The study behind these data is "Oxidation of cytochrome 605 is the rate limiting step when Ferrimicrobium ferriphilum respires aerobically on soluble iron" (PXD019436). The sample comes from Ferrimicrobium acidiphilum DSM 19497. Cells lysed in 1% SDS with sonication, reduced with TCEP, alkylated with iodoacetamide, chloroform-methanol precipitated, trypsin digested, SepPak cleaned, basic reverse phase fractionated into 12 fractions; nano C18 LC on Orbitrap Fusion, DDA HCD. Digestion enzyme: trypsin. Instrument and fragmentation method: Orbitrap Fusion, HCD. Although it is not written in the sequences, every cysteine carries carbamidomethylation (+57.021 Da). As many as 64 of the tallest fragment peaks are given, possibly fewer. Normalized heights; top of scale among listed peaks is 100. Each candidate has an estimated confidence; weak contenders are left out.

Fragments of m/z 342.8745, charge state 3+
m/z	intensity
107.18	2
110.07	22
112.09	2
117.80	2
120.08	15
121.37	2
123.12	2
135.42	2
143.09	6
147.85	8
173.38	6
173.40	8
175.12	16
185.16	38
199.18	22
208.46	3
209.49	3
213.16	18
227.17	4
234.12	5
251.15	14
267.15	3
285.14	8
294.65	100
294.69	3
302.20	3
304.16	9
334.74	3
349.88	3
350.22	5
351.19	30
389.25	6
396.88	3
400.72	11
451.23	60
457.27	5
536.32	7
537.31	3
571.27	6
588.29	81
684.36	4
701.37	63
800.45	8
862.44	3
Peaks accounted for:
y1	175.12
y2	304.16
y3	451.23
y4	588.29
y4(2+)	294.65
y5	701.37
y5(2+)	351.19
y6	800.45
y6(2+)	400.72
y7(2+)	457.27
b2	227.17
y4-17	571.27
a2	199.18
internal-LV-28	185.16
internal-LV	213.16
internal-LH	251.15
internal-HF	285.14
internal-VLH	350.22
immonium H	110.07
immonium R-17	112.09
immonium F	120.08
Putative IDs:
1. LLVLHFER, probability 0.99
Chemical formula: C49H79N13O11
Theoretical neutral mass: 1025.6022 Da
Precursor error: -0.5 ppm
Share of listed intensity explained: 85%
Protein: Ubiquinone/menaquinone biosynthesis C-methyltransferase UbiE (ubiE2, A0A0D8FUA6)
Location: 242-249
Taxon: Ferrimicrobium acidiphilum